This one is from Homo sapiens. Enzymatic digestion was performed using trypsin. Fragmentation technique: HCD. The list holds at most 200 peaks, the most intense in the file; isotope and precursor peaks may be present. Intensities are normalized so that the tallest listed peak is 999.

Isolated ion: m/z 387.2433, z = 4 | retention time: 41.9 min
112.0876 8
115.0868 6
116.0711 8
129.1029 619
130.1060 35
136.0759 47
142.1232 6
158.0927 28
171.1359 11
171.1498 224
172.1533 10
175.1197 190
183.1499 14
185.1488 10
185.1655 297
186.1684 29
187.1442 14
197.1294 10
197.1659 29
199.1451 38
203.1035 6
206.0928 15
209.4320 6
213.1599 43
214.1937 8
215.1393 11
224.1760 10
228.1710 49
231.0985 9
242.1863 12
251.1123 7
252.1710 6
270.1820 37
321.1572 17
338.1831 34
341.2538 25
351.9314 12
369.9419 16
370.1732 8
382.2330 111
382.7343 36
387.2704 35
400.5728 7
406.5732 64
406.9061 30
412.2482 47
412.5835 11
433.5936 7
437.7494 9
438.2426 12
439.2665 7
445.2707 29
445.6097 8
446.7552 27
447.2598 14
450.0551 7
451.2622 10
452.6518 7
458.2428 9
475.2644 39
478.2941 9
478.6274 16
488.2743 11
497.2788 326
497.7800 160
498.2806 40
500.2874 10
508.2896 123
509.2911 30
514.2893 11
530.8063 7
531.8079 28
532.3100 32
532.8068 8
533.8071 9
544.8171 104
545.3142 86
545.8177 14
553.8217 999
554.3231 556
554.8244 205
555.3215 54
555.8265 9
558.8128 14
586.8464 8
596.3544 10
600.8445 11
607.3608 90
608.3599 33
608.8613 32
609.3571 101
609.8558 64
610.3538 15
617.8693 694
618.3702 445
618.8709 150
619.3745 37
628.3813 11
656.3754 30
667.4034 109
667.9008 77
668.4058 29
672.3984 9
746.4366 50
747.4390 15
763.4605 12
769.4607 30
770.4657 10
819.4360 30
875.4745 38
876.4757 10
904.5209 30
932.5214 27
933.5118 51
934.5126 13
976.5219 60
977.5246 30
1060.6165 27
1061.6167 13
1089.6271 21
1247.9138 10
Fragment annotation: 112.0876 -> imm. R-17, 136.0759 -> imm. Y, 158.0927 -> y1-17, 171.1498 -> internal VV-28, 172.1533 -> internal VV-28 M+1, 175.1197 -> y1, 185.1655 -> a2, 186.1684 -> a2 M+1, 187.1442 -> internal LT-28, 197.1294 -> internal LT-18, 199.1451 -> internal VV, 203.1035 -> internal TE-28, 213.1599 -> b2, 214.1937 -> internal KL-28, 215.1393 -> internal LT, 228.1710 -> internal VK, 231.0985 -> internal TE, 242.1863 -> internal KL, 270.1820 -> internal VGL, 321.1572 -> y2-17, 338.1831 -> y2, 341.2538 -> internal VKL, 382.2330 -> y6(2+), 382.7343 -> y6(2+) M+1, 412.2482 -> y10(3+), 412.5835 -> y10(3+) M+1, 437.7494 -> y7-18(2+), 438.2426 -> y7-17(2+), 445.2707 -> y11(3+), 445.6097 -> y11(3+) M+1, 446.7552 -> y7(2+), 447.2598 -> y7(2+) M+1, 478.2941 -> y12(3+), 478.6274 -> y12(3+) M+1, 488.2743 -> y8-18(2+), 497.2788 -> y8(2+), 497.7800 -> y8(2+) M+1, 498.2806 -> y8(2+) M+2, 500.2874 -> internal LTER, 508.2896 -> y4, 509.2911 -> y4 M+1, 544.8171 -> y9-18(2+), 545.3142 -> y9-18(2+) M+1, 545.8177 -> y9-18(2+) M+2, 553.8217 -> y9(2+), 554.3231 -> y9(2+) M+1, 554.8244 -> y9(2+) M+2, 555.3215 -> y9(2+) M+3, 607.3608 -> y5, 608.3599 -> y5 M+1, 609.3571 -> y10-17(2+), 609.8558 -> y10-17(2+) M+1, 610.3538 -> y10-17(2+) M+2, 617.8693 -> y10(2+), 618.3702 -> y10(2+) M+1, 618.8709 -> y10(2+) M+2, 619.3745 -> y10(2+) M+3, 667.4034 -> y11(2+), 667.9008 -> y11(2+) M+1, 668.4058 -> y11(2+) M+2, 746.4366 -> y6-17, 747.4390 -> y6-17 M+1, 763.4605 -> y6, 875.4745 -> y7-17, 876.4757 -> y7-17 M+1, 976.5219 -> y8-17, 977.5246 -> y8-17 M+1
Best candidate: LVVKLTERVGLYR 99%
PTMs: none
Precursor mass error: +2.5 ppm
Share of listed intensity explained: 80%
Protein match: Chaperone Ric-8A (RIC8A, Q9NPQ8)
Location: 140-152
Protein's organism: Homo sapiens
Observed mass: 1544.944 Da
Stretches of unproven order: G10-L11